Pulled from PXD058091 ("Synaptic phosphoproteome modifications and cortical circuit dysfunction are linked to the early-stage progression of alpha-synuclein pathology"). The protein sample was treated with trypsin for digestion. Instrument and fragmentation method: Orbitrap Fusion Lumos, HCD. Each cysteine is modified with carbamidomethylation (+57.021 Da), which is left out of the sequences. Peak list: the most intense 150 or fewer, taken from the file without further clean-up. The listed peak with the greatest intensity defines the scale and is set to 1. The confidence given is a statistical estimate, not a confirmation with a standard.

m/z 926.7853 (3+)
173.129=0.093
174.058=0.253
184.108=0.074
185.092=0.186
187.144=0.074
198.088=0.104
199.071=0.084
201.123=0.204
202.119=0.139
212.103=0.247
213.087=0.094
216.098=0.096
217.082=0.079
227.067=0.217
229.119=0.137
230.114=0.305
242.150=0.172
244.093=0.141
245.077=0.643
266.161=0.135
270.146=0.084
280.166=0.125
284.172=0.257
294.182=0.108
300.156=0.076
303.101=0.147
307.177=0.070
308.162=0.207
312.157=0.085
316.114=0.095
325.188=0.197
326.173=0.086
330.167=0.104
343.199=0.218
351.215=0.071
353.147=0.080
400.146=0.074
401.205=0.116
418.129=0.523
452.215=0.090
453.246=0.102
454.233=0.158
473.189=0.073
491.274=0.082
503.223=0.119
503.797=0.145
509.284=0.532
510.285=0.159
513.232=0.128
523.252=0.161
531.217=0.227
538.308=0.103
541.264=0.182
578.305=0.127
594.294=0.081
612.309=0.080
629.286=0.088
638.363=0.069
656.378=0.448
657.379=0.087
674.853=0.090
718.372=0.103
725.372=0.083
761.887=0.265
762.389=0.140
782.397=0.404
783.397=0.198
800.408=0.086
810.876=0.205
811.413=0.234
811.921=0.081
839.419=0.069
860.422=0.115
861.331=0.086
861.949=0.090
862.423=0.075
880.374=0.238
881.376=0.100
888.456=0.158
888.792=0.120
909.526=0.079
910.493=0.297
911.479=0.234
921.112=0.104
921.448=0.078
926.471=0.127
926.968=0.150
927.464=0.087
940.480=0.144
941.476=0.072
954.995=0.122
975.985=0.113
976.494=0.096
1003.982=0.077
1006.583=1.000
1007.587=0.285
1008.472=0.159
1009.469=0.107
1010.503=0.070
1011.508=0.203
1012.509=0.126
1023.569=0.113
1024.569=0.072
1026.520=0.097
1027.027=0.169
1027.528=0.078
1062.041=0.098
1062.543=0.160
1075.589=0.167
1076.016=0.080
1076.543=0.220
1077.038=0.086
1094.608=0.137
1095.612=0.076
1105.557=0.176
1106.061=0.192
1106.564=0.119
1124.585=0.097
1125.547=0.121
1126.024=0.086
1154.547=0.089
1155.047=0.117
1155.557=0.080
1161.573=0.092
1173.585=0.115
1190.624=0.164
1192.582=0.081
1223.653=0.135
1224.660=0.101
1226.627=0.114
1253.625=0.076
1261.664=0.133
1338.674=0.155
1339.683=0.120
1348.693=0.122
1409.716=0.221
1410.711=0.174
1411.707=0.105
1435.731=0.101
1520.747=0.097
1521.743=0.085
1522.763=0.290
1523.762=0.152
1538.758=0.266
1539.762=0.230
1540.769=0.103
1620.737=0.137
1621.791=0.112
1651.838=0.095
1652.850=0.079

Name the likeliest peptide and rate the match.
QTLQSATVEAIEADEAIKGFS[Phospho]PQHK
Confidence: 0.99

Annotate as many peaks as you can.
y2 at 284.172, y4 at 509.284, y7 at 880.374, y8 at 1008.472, y10 at 1192.582, y21++ at 1154.547, b2 at 230.114, b3 at 343.199, y2-H2O at 266.161, y4-H2O at 491.274, y5-H3PO4 at 578.305, y6-H3PO4 at 725.372, y7-H3PO4 at 782.397, y8-H3PO4 at 910.493, y9-H3PO4 at 1023.569, y10-H3PO4 at 1094.608, y11-H3PO4 at 1223.653, y12-H3PO4 at 1338.674, y13-H3PO4 at 1409.716, y14-H3PO4 at 1538.758, y15-H3PO4 at 1651.838, y16-H3PO4++ at 861.949, y19-H3PO4++ at 1026.520, y20-H3PO4++ at 1062.041, y21-H3PO4++ at 1105.557, b2-H2O at 212.103, b2-NH3 at 213.087, b3-H2O at 325.188, b3-NH3 at 326.173, b4-H2O at 453.246, b4-NH3 at 454.233, b5-NH3 at 541.264, b9-H2O at 940.480, b10-H2O at 1011.508, b11-H2O at 1124.585, b12-H2O at 1253.625, a2 at 202.119, p-NH3+++ at 921.112, int. VEA at 300.156, int. TVE-H2O at 312.157, int. EAD at 316.114, int. TVE at 330.167, int. ATVE at 401.205, y4 13C at 510.285, y7-H3PO4 13C at 783.397, y7 13C at 881.376, p-NH3+++ 13C at 921.448, b9-H2O 13C at 941.476, y8 13C at 1009.469, b10-H2O 13C at 1012.509, y9-H3PO4 13C at 1024.569, y19-H3PO4++ 13C at 1027.027, y19-H3PO4++ 13C2 at 1027.528, y20-H3PO4++ 13C at 1062.543, y10-H3PO4 13C at 1095.612, y21-H3PO4++ 13C at 1106.061, y21-H3PO4++ 13C2 at 1106.564, y21++ 13C at 1155.047, y21++ 13C2 at 1155.557, y11-H3PO4 13C at 1224.660, y12-H3PO4 13C at 1339.683, y13-H3PO4 13C at 1410.711, y13-H3PO4 13C2 at 1411.707, y14-H3PO4 13C at 1539.762, y14-H3PO4 13C2 at 1540.769, y15-H3PO4 13C at 1652.850

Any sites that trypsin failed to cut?
Count: 1. Location: after K18.

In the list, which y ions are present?
y2, y4, y7, y8, y10 and y21.

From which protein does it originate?
Protein phosphatase 3 catalytic subunit alpha (Ppp3ca, P63328), residues 442 to 466.